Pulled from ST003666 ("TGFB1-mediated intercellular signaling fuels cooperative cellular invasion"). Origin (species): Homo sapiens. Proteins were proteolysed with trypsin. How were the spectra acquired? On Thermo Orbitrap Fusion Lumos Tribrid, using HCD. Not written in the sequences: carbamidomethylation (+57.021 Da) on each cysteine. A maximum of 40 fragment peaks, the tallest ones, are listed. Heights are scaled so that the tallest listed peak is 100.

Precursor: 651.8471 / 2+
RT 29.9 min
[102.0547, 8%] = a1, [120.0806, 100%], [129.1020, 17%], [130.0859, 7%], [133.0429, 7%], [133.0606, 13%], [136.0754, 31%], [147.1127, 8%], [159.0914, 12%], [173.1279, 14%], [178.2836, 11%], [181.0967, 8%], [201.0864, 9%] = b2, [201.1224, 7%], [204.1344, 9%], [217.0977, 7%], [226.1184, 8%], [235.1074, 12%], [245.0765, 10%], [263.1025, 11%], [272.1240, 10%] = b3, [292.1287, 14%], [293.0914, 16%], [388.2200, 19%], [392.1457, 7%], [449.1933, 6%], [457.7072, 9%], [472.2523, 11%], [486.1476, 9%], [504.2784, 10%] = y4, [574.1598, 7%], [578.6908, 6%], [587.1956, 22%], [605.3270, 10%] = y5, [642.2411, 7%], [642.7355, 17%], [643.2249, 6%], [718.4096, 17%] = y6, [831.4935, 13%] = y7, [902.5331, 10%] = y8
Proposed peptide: EAAEALLTETVR (99%)
Modifications: none
Elemental formula: C55H95N15O21
Monoisotopic mass: 1301.6827 Da
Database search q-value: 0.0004